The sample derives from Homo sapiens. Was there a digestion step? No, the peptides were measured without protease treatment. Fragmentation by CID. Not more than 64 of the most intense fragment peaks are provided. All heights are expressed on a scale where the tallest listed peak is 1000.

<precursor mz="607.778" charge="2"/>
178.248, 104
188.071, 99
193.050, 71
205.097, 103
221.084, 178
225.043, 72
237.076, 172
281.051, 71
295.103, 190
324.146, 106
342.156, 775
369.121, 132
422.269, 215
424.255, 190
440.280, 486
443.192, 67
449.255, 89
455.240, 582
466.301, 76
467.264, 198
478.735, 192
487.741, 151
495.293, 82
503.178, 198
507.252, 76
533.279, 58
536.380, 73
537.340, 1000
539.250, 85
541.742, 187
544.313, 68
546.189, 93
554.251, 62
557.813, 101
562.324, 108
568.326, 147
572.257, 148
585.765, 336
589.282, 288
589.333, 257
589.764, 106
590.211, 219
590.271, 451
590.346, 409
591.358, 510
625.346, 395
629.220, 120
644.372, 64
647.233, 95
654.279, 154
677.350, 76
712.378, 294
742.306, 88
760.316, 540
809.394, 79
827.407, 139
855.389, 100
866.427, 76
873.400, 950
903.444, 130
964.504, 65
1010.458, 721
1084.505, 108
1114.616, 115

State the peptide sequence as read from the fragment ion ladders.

Precursor at m/z 607.778 and 2+, hence neutral mass 1213.541 Da.

The y series goes from the C-terminus, and its starting value is water plus a proton (19.018):
y1 205.097: +186.079 = W
y2 342.156: +137.059 = H
y3 455.240: +113.084 = L/I
y4 568.326: +113.086 = L/I
y5 625.346: +57.020 = G
y6 712.378: +87.032 = S
y7 827.407: +115.029 = D
Going from the last y ion to the whole peptide (MH+): 387.14 = a gap, not read here

b series, read from the N-terminus, starting from a proton (1.007):
b ion 503.178: +502.171 = a gap, not read here
b ion 590.211: +87.033 = S
b ion 647.233: +57.022 = G
b ion 760.316: +113.083 = L/I
b ion 873.400: +113.084 = L/I
b ion 1010.458: +137.058 = H
How far from the last b ion to MH+ minus water? 186.08 = W

Result: [387.14 Da]DSGLLHW, incomplete where a mass is shown. Mass does not tell L from I, so L stands for either.

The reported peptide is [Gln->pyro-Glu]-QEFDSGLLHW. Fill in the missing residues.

387.14 = [Gln->pyro-Glu]-QEF (calculated 387.143)
Total: 1213.540 Da calculated, 1213.541 Da from the precursor.

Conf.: very strong, 99%
Fragment matches: y1 at 205.097, y2-H2O at 324.146, y2 at 342.156, y3 at 455.240, y8-H2O^2 at 478.735, y8^2 at 487.741, b4 at 503.178, y4 at 568.326, b5 at 590.211, y5 at 625.346, b6-H2O at 629.220, b6 at 647.233, y6 at 712.378, b7-H2O at 742.306, b7 at 760.316, y7-H2O at 809.394, y7 at 827.407, b8-H2O at 855.389, b8 at 873.400, b9 at 1010.458